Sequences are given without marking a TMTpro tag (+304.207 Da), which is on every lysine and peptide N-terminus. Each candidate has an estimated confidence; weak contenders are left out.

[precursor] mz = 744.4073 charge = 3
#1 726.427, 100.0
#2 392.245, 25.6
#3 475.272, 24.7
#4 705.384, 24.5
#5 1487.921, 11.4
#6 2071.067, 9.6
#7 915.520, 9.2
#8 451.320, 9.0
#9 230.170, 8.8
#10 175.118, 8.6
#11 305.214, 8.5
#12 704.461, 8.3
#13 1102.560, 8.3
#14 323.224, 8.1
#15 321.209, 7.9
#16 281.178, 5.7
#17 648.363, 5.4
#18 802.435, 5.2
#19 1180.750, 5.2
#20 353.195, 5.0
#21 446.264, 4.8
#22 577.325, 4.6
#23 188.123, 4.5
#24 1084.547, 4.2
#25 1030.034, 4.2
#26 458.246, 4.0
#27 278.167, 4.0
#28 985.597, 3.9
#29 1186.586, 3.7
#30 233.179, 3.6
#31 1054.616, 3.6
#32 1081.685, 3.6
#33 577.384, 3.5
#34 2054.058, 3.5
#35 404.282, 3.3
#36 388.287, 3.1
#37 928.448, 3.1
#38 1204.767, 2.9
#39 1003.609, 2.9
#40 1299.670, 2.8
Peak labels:
y1 +R: 175.118
y4 +GSR: 475.272
y10: 1102.560
b1 +S: 392.245
b4 +GGA: 577.325
b5 +A: 648.363
b6 +G: 705.384
b7 +P: 802.435
b8 +L: 915.520
y4-NH3: 458.246
y10-H2O: 1084.547
y11-NH3: 1186.586
y12-NH3: 1299.670
whole tag: 305.214
Peptide call: SGGAAGPLLTPSQSLDGSRR
Match confidence: 90%
PTMs: only the fixed ones | Formula: C87[13C]7H160N28[15N]2O32 | Calculated mass: 2230.1990 Da | Intensity explained: 37% | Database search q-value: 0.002 | Species: Mus musculus | Observed mass: 2230.200 Da | Order not shown by the fragments: G2-A4, L9-T10, P11-D16, G17-R19

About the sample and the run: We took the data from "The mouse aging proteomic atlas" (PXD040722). This sample is of Mus musculus origin. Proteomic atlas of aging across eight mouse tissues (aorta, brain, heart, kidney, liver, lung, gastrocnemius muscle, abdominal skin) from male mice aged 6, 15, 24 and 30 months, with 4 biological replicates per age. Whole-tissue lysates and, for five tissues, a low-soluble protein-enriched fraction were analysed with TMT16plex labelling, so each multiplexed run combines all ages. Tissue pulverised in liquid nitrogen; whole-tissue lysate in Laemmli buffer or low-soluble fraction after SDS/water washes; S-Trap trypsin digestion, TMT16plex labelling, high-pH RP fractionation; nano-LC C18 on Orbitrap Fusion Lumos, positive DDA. The sample: strain: C57BL/6J; genotype: wild type; mixed in run: ages 6, 15, 24 and 30 months. Digestion: trypsin. Tandem mass spectra were obtained on Orbitrap Fusion Lumos.